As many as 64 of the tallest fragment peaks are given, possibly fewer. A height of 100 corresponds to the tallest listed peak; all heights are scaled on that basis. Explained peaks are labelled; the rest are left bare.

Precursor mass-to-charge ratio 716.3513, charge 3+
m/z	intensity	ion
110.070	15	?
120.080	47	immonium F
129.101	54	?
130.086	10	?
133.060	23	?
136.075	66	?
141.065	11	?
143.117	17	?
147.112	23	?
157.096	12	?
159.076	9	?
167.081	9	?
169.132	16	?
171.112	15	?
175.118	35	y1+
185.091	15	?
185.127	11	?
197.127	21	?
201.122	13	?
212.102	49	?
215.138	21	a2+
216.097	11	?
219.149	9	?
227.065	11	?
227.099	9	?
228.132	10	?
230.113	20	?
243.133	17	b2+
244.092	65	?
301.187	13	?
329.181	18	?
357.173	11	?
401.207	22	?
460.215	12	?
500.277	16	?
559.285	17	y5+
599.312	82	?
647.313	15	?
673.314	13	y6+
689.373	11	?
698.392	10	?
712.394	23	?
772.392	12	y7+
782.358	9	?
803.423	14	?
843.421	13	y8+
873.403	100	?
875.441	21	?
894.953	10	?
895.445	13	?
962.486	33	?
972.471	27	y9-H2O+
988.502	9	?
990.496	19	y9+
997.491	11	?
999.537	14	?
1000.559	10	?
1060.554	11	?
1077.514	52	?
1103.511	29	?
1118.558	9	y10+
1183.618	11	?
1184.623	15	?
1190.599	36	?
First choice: EIGVDTGGSNVQFAVNPETGR, probability 90%
Mods: none | Formula: C90H143N27O34 | Mass error: +1.4 ppm | Bonds covered: 8 of 20 | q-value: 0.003 | Measured neutral mass: 2146.032 Da | Stretches of unproven order: E1-I2, G3-V11, P17-G20

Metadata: Recorded for this sample: organism: human gut metagenome; material: feces (ex vivo cultured gut microbiota). Enzyme used for proteolysis: trypsin. For these measurements the instrument was Orbitrap Exploris 480 and fragmentation was done by HCD.